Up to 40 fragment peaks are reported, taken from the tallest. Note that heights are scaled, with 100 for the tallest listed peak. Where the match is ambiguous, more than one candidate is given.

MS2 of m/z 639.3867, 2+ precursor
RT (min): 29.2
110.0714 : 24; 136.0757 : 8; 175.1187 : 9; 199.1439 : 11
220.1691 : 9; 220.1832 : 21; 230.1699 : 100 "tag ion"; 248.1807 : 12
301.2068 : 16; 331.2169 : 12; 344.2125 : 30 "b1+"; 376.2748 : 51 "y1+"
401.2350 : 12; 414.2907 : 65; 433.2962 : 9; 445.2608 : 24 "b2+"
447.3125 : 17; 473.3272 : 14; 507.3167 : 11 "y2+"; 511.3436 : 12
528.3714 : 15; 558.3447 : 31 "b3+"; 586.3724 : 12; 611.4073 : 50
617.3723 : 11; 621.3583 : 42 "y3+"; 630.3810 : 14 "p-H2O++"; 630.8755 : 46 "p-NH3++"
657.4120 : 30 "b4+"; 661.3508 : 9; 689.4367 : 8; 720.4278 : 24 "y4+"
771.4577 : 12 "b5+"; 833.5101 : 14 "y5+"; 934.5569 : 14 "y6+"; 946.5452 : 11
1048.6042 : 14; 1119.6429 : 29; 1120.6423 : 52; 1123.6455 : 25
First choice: [TMT6plex]-NTLVNMK[TMT6plex], confident, 99%
Molecular formula: C50[13C]8H102N12[15N]2O15S | Monoisotopic mass: 1276.7579 Da | Mass error: +0.8 ppm | Matched intensity: 48% | From protein: Uncharacterized protein (DQK91_16125, A0A6P1ZEM2)

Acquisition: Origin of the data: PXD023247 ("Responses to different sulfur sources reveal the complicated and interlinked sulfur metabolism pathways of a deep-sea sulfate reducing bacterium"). The biological source of the sample is Oceanidesulfovibrio marinus. Sample conditions: run type: fraction series; strain: CS1; material: cells. Protein cleavage by trypsin. Spectra were acquired by HCD fragmentation; the instrument was Q Exactive Plus.